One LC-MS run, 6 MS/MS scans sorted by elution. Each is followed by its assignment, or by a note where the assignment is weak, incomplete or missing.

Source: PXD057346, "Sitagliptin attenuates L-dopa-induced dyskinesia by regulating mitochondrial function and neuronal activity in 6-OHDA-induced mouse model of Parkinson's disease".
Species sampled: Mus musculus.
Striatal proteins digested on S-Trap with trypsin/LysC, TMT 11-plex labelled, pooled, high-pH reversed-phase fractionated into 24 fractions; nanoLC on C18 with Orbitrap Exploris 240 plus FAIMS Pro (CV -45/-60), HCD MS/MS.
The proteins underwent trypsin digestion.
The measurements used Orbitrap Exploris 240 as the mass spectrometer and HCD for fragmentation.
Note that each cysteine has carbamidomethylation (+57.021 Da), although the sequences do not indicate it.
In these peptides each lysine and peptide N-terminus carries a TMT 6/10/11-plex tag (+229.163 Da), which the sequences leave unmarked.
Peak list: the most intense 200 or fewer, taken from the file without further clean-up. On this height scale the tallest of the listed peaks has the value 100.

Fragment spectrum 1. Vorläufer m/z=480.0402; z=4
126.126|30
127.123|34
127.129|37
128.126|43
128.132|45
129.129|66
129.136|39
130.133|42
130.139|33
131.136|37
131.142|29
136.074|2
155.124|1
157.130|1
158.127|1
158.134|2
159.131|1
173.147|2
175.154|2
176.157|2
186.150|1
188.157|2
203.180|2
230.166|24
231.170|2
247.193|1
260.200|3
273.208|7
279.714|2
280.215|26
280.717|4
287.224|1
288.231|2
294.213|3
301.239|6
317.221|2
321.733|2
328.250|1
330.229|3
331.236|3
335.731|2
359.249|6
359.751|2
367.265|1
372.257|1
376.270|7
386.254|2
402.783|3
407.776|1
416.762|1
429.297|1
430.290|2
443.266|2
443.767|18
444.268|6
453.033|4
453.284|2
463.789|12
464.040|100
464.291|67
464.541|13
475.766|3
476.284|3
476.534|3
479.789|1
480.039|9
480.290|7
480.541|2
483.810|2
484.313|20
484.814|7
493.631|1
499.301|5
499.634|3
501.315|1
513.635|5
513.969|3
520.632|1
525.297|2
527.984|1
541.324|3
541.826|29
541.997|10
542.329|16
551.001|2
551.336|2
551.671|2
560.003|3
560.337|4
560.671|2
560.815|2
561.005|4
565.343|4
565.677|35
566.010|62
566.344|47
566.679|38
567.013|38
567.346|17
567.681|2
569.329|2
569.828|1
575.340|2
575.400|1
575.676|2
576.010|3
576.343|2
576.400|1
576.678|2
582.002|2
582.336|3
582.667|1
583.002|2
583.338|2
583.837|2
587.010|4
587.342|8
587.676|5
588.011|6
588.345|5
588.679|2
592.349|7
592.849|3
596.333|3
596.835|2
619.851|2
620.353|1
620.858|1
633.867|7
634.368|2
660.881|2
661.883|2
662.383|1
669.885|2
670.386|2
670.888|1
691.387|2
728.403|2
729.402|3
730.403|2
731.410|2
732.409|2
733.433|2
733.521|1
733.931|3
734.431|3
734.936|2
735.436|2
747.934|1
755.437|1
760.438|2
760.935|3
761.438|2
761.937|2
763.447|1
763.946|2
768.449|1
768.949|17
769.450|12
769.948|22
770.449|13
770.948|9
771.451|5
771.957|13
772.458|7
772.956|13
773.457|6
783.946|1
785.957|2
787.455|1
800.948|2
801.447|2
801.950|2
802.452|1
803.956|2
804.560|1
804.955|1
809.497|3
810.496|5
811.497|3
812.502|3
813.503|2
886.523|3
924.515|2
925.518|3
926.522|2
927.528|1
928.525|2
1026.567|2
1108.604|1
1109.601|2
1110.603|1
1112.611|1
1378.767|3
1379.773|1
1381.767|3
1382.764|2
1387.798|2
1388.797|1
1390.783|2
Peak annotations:
y1 376.270
y2 733.521
y2^2 367.265
y3 804.560
y3^2 402.783
y4^2 484.313
y5^2 541.826
y6^2 592.349
b1^2 294.213
b4^2 475.766
b4-CH4SO 886.523
p-CH4SO^4 464.040
p^4 480.039
immonium Y 136.074
intact tag 230.166
reporter 126.126
reporter 127.123
reporter 127.129
reporter 128.126
reporter 128.132
reporter 129.129
reporter 129.136
reporter 130.133
reporter 130.139
reporter 131.136
reporter 131.142
intact tag iso1 231.170
p-CH4SO^4 iso1 464.291
p-CH4SO^4 iso2 464.541
p^4 iso1 480.290
p^4 iso2 480.541
y4^2 iso1 484.814
y5^2 iso1 542.329
y6^2 iso1 592.849
Call: KM[Oxidation]TDYAKK 90%
Modifications: oxidation on M2
From protein: 26S proteasome non-ATPase regulatory subunit 8 (Psmd8, Q9CX56)
Measured neutral mass: 1916.132 Da

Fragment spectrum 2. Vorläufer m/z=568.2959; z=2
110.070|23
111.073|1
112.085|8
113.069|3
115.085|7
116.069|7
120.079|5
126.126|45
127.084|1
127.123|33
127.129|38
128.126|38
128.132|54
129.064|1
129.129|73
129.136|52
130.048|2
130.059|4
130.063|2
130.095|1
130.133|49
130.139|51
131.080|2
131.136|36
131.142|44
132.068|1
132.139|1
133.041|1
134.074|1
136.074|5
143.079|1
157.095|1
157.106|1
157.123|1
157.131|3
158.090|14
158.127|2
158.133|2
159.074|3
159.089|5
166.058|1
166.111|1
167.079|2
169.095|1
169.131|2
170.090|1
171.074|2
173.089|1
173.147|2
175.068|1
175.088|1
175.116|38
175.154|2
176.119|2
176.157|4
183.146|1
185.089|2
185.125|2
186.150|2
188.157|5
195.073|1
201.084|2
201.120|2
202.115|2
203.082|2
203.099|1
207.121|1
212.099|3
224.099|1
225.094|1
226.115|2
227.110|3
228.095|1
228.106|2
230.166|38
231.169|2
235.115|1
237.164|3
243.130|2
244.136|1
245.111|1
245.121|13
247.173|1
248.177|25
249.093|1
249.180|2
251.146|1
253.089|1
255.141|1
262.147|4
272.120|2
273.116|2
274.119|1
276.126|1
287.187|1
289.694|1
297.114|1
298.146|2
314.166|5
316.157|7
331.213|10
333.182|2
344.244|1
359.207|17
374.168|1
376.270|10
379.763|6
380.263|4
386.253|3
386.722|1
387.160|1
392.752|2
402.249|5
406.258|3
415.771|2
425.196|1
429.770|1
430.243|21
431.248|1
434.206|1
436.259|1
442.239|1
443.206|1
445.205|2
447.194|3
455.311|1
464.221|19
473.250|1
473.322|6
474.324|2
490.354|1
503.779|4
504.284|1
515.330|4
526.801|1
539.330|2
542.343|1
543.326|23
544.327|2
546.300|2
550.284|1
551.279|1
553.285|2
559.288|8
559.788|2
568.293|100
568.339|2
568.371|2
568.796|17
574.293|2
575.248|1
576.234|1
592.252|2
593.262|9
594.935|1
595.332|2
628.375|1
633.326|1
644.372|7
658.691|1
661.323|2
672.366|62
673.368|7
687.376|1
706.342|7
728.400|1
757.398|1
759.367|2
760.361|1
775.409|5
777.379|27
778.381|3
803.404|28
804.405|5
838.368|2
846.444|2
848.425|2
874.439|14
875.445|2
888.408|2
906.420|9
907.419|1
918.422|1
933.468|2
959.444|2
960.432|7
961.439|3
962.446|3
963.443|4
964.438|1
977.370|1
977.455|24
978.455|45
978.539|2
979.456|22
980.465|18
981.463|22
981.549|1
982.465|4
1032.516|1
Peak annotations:
y1 175.116
y2 262.147
y3 333.182
y4 464.221
y5 593.262
y6 706.342
y7 777.379
b1 359.207
b2 430.243
b3 543.326
b4 672.366
b5 803.404
b6 874.439
y1-H2O 157.106
y1-NH3 158.090
y2-H2O 244.136
y2-NH3 245.121
y3-NH3 316.157
y4-NH3 447.194
y4-NH3^2 224.099
y5-H2O 575.248
y5-NH3 576.234
y7-H2O 759.367
y7-NH3 760.361
a1 331.213
a2 402.249
a3 515.330
a4 644.372
a5 775.409
a6 846.444
p-H2O^2 559.288
p^2 568.293
int AS-CO 131.080
int AI-CO 157.131
int AS 159.074
int MA-CO 175.088
int AI 185.125
int MA 203.082
int IE 243.130
int AIE 314.166
int IEM 374.168
int AIEM 445.205
immonium R-NH3 112.085
intact tag 230.166
reporter 126.126
reporter 127.123
reporter 127.129
reporter 128.126
reporter 128.132
reporter 129.129
reporter 129.136
reporter 130.133
reporter 130.139
reporter 131.136
reporter 131.142
reporter iso1 132.139
y1 iso1 176.119
intact tag iso1 231.169
b2 iso1 431.248
b3 iso1 544.327
p-H2O^2 iso1 559.788
p^2 iso1 568.796
b4 iso1 673.368
y7 iso1 778.381
b5 iso1 804.405
b6 iso1 875.445
Call: EAIEMASR 85%; alternatively EALEMASR 15%
Modifications: only the fixed ones
Measured neutral mass: 1134.577 Da

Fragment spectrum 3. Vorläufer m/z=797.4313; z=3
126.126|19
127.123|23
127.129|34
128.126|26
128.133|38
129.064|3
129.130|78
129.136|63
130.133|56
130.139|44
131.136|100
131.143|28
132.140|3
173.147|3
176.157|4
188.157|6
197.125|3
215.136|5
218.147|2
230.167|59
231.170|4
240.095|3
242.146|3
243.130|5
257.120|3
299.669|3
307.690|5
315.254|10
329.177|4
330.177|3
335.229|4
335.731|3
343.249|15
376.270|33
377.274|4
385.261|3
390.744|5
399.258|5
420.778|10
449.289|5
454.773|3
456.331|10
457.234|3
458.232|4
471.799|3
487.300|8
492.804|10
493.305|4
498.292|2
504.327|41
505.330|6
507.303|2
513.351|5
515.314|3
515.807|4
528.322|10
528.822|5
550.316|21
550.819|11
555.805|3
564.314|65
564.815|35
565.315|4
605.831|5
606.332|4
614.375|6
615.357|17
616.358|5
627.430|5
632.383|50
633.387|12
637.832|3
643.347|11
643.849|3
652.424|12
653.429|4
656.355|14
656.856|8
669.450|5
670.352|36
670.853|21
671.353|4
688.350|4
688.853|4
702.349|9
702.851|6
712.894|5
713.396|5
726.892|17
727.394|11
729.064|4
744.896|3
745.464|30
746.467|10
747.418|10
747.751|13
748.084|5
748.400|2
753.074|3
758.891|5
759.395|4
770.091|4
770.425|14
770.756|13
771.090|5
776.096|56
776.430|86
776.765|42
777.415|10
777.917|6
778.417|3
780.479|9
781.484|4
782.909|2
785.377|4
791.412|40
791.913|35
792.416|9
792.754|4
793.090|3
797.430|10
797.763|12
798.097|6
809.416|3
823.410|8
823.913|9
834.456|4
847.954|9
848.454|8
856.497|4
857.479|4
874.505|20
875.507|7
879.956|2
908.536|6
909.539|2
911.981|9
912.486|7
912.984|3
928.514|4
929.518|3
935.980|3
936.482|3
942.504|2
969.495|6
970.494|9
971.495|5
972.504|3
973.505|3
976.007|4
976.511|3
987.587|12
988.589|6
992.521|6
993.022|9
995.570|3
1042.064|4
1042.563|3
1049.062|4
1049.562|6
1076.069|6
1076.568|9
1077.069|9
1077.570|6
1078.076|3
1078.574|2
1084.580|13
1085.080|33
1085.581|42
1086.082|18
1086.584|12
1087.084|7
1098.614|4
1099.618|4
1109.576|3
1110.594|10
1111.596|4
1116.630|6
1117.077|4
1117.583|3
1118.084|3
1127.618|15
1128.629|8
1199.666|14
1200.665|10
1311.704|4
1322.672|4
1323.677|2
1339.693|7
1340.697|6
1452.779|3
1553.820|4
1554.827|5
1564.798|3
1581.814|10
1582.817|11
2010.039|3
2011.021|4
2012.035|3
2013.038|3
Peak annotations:
y1 376.270
y2 504.327
y3 632.383
y4 745.464
y5 874.505
y6 987.587
y7 1116.630
b1 343.249
b2 456.331
b3 513.351
b4 669.450
b4^2 335.229
b5^2 399.258
b8 1127.618
b8^2 564.314
b9^2 637.832
b10^2 702.349
b11^2 758.891
b12^2 823.410
b13^2 879.956
y2-NH3 487.300
y3-H2O 614.375
y3-NH3 615.357
y5-H2O 856.497
y5-NH3 857.479
y7-H2O 1098.614
y8-CH4SO 1199.666
b4-NH3 652.424
b5-NH3 780.479
b5-NH3^2 390.744
b6-NH3 908.536
b6-NH3^2 454.773
b7-NH3 995.570
b7-NH3^2 498.292
b8-NH3 1110.594
b8-NH3^2 555.805
b10-CH4SO 1339.693
b11-CH4SO 1452.779
b12-CH4SO 1581.814
a1 315.254
a8 1099.618
p-CH4SO^3 776.096
p^3 797.430
int EL-CO 215.136
int IQ 242.146
int EL 243.130
int QQ 257.120
intact tag 230.167
reporter 126.126
reporter 127.123
reporter 127.129
reporter 128.126
reporter 128.133
reporter 129.130
reporter 129.136
reporter 130.133
reporter 130.139
reporter 131.136
reporter 131.143
reporter iso1 132.140
intact tag iso1 231.170
b4^2 iso1 335.731
y1 iso1 377.274
y2 iso1 505.330
b8^2 iso1 564.815
b8^2 iso2 565.315
y3-NH3 iso1 616.358
y3 iso1 633.387
b4-NH3 iso1 653.429
b10^2 iso1 702.851
y4 iso1 746.467
b11^2 iso1 759.395
p-CH4SO^3 iso1 776.430
p-CH4SO^3 iso2 776.765
b5-NH3 iso1 781.484
p^3 iso1 797.763
p^3 iso2 798.097
b12^2 iso1 823.913
y5 iso1 875.507
b6-NH3 iso1 909.539
y6 iso1 988.589
b8-NH3 iso1 1111.596
b8 iso1 1128.629
y8-CH4SO iso1 1200.665
b10-CH4SO iso1 1340.697
b12-CH4SO iso1 1582.817
Call: LLGRQQSDM[Oxidation]ELEIQQK 99%
Modifications: oxidation on M9
From protein: Isoleucine--tRNA ligase, mitochondrial (Iars2, Q8BIJ6)
Measured neutral mass: 2389.272 Da

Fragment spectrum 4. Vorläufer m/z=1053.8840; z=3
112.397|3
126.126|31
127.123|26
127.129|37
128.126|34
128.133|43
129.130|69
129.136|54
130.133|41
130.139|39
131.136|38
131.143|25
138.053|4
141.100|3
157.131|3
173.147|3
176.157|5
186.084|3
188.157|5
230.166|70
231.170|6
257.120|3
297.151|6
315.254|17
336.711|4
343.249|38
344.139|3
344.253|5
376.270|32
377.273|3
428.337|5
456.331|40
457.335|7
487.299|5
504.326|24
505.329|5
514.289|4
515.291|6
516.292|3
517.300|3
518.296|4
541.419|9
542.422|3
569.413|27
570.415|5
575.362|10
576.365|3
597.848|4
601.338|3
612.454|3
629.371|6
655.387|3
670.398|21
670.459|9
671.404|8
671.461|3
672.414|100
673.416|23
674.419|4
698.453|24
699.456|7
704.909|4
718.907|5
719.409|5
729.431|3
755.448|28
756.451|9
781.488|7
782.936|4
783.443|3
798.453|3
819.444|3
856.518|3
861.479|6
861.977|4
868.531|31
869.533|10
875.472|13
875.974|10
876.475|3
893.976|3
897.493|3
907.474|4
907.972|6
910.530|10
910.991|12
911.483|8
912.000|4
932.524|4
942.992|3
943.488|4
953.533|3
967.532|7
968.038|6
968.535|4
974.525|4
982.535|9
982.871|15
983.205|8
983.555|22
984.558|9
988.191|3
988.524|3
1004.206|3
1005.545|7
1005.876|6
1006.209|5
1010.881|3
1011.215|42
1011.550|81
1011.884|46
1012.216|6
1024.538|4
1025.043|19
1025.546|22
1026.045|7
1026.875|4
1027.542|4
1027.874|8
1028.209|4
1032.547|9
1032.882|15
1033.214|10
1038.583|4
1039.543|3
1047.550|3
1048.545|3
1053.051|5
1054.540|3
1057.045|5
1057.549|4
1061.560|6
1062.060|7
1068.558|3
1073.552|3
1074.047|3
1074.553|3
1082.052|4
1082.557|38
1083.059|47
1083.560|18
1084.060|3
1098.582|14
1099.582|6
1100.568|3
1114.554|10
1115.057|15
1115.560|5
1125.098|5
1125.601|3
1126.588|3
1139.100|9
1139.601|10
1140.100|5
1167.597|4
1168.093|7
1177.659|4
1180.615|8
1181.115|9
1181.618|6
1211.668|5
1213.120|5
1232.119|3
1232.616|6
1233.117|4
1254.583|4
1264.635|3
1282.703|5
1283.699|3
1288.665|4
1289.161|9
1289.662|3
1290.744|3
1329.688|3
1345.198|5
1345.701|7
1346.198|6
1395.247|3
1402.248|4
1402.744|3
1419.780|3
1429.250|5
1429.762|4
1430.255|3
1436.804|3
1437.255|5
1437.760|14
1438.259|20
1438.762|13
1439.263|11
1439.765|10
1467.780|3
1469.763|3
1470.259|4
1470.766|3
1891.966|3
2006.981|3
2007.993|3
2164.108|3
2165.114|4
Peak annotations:
y1 376.270
y2 504.326
y3 575.362
y4 672.414
y4^2 336.711
y5 819.444
y6 932.524
y7 1047.550
b1 343.249
b2 456.331
b3 569.413
b4 698.453
b6 974.525
b13^2 907.474
b14^2 942.992
b16^2 1057.045
b17^2 1114.554
y2-NH3 487.299
y4-NH3 655.387
y5-CH4SO 755.448
y6-CH4SO 868.531
y7-CH4SO 983.555
y8-CH4SO 1098.582
y9-CH4SO 1211.668
y10-CH4SO 1282.703
y12-CH4SO 1467.780
b5-CH4SO 781.488
b6-CH4SO 910.530
b7-CH4SO 1038.583
b10-CH4SO 1436.804
b17-CH4SO 2164.108
a1 315.254
a2 428.337
a3 541.419
a4 670.459
p-CH4SO^3 1032.547
int GQA 257.120
int PAQ 297.151
int IDD 344.139
intact tag 230.166
reporter 126.126
reporter 127.123
reporter 127.129
reporter 128.126
reporter 128.133
reporter 129.130
reporter 129.136
reporter 130.133
reporter 130.139
reporter 131.136
reporter 131.143
intact tag iso1 231.170
b1 iso1 344.253
y1 iso1 377.273
b2 iso1 457.335
y2 iso1 505.329
a3 iso1 542.422
b3 iso1 570.415
y3 iso1 576.365
a4 iso1 671.461
y4 iso1 673.416
y4 iso2 674.419
b4 iso1 699.456
y5-CH4SO iso1 756.451
y6-CH4SO iso1 869.533
b13^2 iso1 907.972
b14^2 iso1 943.488
y7-CH4SO iso1 984.558
p-CH4SO^3 iso1 1032.882
p-CH4SO^3 iso2 1033.214
y7 iso1 1048.545
b16^2 iso1 1057.549
y8-CH4SO iso1 1099.582
b17^2 iso1 1115.057
b17^2 iso2 1115.560
y10-CH4SO iso1 1283.699
b17-CH4SO iso1 2165.114
Call: LLIEM[Oxidation]EQRLEQGQAIDDLM[Oxidation]PAQK 99%
Modifications: oxidation on M5 and oxidation on M19
From protein: Creatine kinase B-type (Ckb, Q04447)
Measured neutral mass: 3158.630 Da

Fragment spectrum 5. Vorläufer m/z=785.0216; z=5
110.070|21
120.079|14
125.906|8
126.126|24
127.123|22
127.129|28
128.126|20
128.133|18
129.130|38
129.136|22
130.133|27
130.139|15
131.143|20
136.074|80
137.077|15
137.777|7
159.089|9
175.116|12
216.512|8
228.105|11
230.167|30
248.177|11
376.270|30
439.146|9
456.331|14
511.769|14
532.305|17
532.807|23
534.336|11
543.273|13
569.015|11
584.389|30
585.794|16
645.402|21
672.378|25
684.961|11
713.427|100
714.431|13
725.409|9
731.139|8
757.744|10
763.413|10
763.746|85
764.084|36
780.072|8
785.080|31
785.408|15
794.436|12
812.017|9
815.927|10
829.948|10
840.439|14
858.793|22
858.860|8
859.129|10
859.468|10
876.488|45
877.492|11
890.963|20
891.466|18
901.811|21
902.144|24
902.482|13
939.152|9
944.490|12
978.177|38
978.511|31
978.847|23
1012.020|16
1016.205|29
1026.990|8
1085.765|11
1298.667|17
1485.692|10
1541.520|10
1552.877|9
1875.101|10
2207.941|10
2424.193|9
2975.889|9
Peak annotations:
y1 175.116
y12 1298.667
y16^2 840.439
y17^2 890.963
y19^2 1012.020
y22^3 858.793
y23^3 901.811
y24^3 944.490
y25^3 978.177
b2 456.331
b3 584.389
b4 713.427
b5 876.488
immonium H 110.070
immonium Y 136.074
immonium W 159.089
intact tag 230.167
reporter 126.126
reporter 127.123
reporter 127.129
reporter 128.126
reporter 128.133
reporter 129.130
reporter 129.136
reporter 130.133
reporter 130.139
reporter 131.143
immonium Y iso1 137.077
b4 iso1 714.431
y22^3 iso1 859.129
y22^3 iso2 859.468
b5 iso1 877.492
y17^2 iso1 891.466
y23^3 iso1 902.144
y23^3 iso2 902.482
y25^3 iso1 978.511
y25^3 iso2 978.847
Call: ILQEYITQEGHKLETGAPRPPATVTNAVSWR 90%
Modifications: only the fixed ones
From protein: AP-1 complex subunit mu-1 (Ap1m1, P35585)
Measured neutral mass: 3920.072 Da

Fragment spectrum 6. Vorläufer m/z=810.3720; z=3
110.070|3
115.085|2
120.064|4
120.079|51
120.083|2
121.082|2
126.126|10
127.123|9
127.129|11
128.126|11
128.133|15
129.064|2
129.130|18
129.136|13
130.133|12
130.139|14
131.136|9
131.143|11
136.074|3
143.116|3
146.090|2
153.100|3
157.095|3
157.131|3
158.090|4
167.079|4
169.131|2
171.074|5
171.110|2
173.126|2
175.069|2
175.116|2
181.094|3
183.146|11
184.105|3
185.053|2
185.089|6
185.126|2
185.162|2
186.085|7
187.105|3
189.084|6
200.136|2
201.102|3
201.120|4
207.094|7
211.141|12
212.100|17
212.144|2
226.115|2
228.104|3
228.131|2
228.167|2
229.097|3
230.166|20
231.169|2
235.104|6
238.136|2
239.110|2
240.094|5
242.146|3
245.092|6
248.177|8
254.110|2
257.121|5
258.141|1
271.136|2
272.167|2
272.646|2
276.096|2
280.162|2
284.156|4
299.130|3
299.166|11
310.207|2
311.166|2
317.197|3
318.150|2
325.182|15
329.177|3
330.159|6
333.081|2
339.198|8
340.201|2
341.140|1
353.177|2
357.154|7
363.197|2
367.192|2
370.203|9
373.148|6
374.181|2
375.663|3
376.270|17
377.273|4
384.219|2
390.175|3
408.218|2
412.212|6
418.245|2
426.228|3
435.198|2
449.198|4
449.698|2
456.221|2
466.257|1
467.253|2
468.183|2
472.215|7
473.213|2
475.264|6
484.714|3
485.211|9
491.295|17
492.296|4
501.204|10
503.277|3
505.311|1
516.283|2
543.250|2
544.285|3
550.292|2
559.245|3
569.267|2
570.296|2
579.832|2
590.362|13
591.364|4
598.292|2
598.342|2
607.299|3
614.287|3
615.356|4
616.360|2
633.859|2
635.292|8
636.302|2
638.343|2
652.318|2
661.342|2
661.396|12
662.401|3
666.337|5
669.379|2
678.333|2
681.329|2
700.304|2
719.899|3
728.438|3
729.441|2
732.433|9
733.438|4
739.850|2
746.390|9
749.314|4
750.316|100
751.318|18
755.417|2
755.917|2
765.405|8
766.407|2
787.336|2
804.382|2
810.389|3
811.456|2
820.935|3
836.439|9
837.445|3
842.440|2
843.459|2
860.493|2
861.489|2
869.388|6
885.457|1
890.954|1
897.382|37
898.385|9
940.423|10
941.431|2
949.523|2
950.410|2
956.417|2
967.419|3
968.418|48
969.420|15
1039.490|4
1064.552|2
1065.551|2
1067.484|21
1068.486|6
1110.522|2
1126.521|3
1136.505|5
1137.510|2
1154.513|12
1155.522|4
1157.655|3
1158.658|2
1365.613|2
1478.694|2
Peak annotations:
y1 120.064
y2 207.094
y7 804.382
b1 317.197
b2 418.245
b3 475.264
b4 635.292
b5 750.316
b6 897.382
b7 968.418
b8 1067.484
b9 1154.513
b11 1365.613
b12 1478.694
y2-H2O 189.084
b7-H2O 950.410
b9-H2O 1136.505
a4 607.299
a6 869.388
a7 940.423
a8 1039.490
a9 1126.521
int AVS 258.141
int VSP 284.156
int SPN 299.130
int QIS-H2O 311.166
int PNL 325.182
int QIS 329.177
int GCD 333.081
int PMQ 357.154
int QQI 370.203
int SPNL 412.212
int PNLM[Oxidation] 472.215
int PMQQ 485.211
int PNLM[Oxidation]P 569.267
int PMQQI 598.292
int PNLM[Oxidation]PM 700.304
immonium F 120.079
intact tag 230.166
reporter 126.126
reporter 127.123
reporter 127.129
reporter 128.126
reporter 128.133
reporter 129.130
reporter 129.136
reporter 130.133
reporter 130.139
reporter 131.136
reporter 131.143
immonium F iso1 121.082
intact tag iso1 231.169
b5 iso1 751.318
b6 iso1 898.385
a7 iso1 941.431
b7 iso1 969.420
b8 iso1 1068.486
b9-H2O iso1 1137.510
b9 iso1 1155.522
Call: STGCDFAVSPNLM[Oxidation]PMQQIST 60%; alternatively STGCDFAVSPNLMPM[Oxidation]QQIST 35%
From protein: Succinyl-CoA:3-ketoacid coenzyme A transferase 1, mitochondrial (Oxct1, Q9D0K2)
Measured neutral mass: 2428.094 Da